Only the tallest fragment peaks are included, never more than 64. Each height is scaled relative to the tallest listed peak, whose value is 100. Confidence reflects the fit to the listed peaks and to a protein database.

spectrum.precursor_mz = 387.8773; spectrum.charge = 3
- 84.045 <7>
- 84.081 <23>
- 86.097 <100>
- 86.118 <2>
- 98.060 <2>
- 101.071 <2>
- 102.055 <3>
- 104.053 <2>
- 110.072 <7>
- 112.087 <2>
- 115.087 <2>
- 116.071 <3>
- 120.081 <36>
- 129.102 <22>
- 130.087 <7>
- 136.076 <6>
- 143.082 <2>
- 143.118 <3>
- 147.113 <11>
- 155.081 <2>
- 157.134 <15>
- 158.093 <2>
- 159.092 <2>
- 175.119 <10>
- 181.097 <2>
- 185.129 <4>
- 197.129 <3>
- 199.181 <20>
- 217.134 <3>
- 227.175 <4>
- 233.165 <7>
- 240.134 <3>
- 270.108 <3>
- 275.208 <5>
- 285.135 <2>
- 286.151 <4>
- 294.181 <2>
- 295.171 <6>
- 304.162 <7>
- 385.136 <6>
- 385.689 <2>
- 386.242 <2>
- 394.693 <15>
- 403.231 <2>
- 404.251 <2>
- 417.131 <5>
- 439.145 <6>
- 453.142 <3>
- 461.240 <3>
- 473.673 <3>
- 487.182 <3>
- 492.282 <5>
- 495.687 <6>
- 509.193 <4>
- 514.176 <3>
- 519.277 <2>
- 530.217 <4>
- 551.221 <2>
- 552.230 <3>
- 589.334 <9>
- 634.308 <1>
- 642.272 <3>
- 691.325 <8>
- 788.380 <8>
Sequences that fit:
1. IIFPGDDEKK (prob. 0.99)
Modifications: none
Monoisotopic mass: 1160.6077 Da
Share of listed intensity explained: 65%
Bond coverage: 8 of 9
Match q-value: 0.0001
Protein match: Carbamoyl-phosphate synthase small subunit N-terminal domain-containing protein (PANT1444_LOCUS1871, A0A7S0H7A4)
Residues: 215-224
Observed mass: 1160.610 Da
Order not fixed by the main ion series: none
Explained peaks:
- 84.045 <7> = Imm-E-H2O
- 84.081 <23> = Imm-K-NH3
- 86.097 <100> = Imm-L/I
- 86.118 <2> = ?
- 98.060 <2> = ?
- 101.071 <2> = ?
- 102.055 <3> = Imm-E
- 104.053 <2> = ?
- 110.072 <7> = ?
- 112.087 <2> = ?
- 115.087 <2> = ?
- 116.071 <3> = ?
- 120.081 <36> = Imm-F
- 129.102 <22> = y1-H2O
- 130.087 <7> = y1-NH3
- 136.076 <6> = ?
- 143.082 <2> = ?
- 143.118 <3> = ?
- 147.113 <11> = y1
- 155.081 <2> = internal PG
- 157.134 <15> = ?
- 158.093 <2> = ?
- 159.092 <2> = ?
- 175.119 <10> = ?
- 181.097 <2> = ?
- 185.129 <4> = ?
- 197.129 <3> = ?
- 199.181 <20> = a2
- 217.134 <3> = ?
- 227.175 <4> = b2
- 233.165 <7> = ?
- 240.134 <3> = ?
- 270.108 <3> = internal PGD
- 275.208 <5> = y2
- 285.135 <2> = ?
- 286.151 <4> = ?
- 294.181 <2> = ?
- 295.171 <6> = ?
- 304.162 <7> = ?
- 385.136 <6> = internal PGDD
- 385.689 <2> = y7-H2O++
- 386.242 <2> = y3-H2O
- 394.693 <15> = y7++
- 403.231 <2> = ?
- 404.251 <2> = y3
- 417.131 <5> = ?
- 439.145 <6> = ?
- 453.142 <3> = ?
- 461.240 <3> = ?
- 473.673 <3> = ?
- 487.182 <3> = ?
- 492.282 <5> = ?
- 495.687 <6> = ?
- 509.193 <4> = ?
- 514.176 <3> = internal PGDDE
- 519.277 <2> = y4
- 530.217 <4> = ?
- 551.221 <2> = ?
- 552.230 <3> = ?
- 589.334 <9> = ?
- 634.308 <1> = y5
- 642.272 <3> = internal PGDDEK
- 691.325 <8> = y6
- 788.380 <8> = y7

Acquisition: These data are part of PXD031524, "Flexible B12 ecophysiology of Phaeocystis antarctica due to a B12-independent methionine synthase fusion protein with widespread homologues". The sample analysed here came from Phaeocystis antarctica. Digested with trypsin. Recorded on Q Exactive.